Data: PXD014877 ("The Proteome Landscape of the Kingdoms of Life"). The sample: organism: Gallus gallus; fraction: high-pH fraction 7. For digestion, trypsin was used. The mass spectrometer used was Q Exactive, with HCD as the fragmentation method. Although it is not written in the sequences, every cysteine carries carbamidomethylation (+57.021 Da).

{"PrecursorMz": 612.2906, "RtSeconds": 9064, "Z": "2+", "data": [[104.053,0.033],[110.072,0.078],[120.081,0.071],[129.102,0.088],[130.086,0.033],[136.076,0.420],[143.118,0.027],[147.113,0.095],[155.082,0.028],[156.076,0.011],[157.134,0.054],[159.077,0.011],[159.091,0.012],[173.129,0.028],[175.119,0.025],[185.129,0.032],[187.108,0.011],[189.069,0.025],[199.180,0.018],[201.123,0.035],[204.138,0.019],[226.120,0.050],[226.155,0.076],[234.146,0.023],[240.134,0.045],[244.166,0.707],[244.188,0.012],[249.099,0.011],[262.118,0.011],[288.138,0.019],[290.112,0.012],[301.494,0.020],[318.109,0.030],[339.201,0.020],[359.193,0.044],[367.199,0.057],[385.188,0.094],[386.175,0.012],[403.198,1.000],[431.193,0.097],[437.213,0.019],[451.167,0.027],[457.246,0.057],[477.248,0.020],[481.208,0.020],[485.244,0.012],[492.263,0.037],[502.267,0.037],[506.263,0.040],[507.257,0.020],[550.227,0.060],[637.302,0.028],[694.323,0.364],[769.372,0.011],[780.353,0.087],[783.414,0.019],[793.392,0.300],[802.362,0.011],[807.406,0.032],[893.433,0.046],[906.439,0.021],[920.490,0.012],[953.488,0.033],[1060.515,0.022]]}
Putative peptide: YD(-h2o)GLVGMFDPK (85%) / something unlisted (15%)
PTMs: dehydration on D2; Formula: C57H82N12O16S; Calculated monoisotopic mass: 1222.5692 Da; Mass error: -2.1 ppm; Intensity explained: 74%; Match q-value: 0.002; Observed mass: 1222.567 Da; Residues the ladder does not order: D2-G3
Matched peaks:
a4: 403.20
y2: 244.17
immonium Y: 136.08
y6: 694.32
y7: 793.39
b4: 431.19
y1: 147.11
y1-H2O: 129.10
y2-H2O: 226.16
immonium F: 120.08
int. D(-h2o)GLV: 367.20
y3: 359.19
y4: 506.26
y1-NH3: 130.09
immonium M: 104.05
b3: 318.11
y5: 637.30
int. GMFD: 451.17
int. GM: 189.07
y10: 1060.52
int. VGM: 288.14
a3: 290.11